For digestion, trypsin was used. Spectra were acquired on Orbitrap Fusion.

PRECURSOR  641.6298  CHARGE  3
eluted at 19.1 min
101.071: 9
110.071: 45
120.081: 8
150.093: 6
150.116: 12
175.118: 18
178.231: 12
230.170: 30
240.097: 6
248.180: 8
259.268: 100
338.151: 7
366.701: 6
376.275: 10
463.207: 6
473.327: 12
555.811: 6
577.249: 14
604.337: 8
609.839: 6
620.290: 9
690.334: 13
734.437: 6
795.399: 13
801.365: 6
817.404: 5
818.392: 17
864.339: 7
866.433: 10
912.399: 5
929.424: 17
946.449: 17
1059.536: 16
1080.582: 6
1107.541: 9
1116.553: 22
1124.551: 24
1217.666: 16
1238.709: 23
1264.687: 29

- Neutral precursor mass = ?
  From (m/z − 1.00728) × 3 we get 1921.868 Da.

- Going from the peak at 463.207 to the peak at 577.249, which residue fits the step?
  With a residue mass of 114.043, asparagine (N) matches the gap of 114.042.

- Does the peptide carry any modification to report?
  Yes, it is modified: acetylation on the N-terminus, oxidation on M1 and carbamidomethylation on C14.

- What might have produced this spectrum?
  {"[Acetyl]-M[Oxidation]HNTQHGLQQLNQC[Carbamidomethyl]R": "near certain, 99%"}

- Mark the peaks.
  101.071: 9 imm Q
110.071: 45 imm H
120.081: 8 ?
150.093: 6 ?
150.116: 12 ?
175.118: 18 y1
178.231: 12 ?
230.170: 30 ?
240.097: 6 ?
248.180: 8 ?
259.268: 100 ?
338.151: 7 ?
366.701: 6 ?
376.275: 10 ?
463.207: 6 y3
473.327: 12 ?
555.811: 6 ?
577.249: 14 y4
604.337: 8 ?
609.839: 6 ?
620.290: 9 precursor-CH4SO³⁺
690.334: 13 y5
734.437: 6 ?
795.399: 13 ?
801.365: 6 y6-NH3
817.404: 5 ?
818.392: 17 y6
864.339: 7 b7
866.433: 10 ?
912.399: 5 ?
929.424: 17 y7-NH3
946.449: 17 y7
1059.536: 16 y8
1080.582: 6 ?
1107.541: 9 ?
1116.553: 22 y9
1124.551: 24 ?
1217.666: 16 ?
1238.709: 23 ?
1264.687: 29 ?

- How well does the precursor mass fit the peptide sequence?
  We calculate m/z 641.6285, so the error is +2.1 ppm.

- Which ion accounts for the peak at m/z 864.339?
  The m/z 864.339 peak is b7, meaning the first 7 residues (MHNTQHG), charge 1+.

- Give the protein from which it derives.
  Uncharacterized protein YxeD (yxeD, P54943), residues 1 to 15.

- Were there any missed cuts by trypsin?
  No site was missed.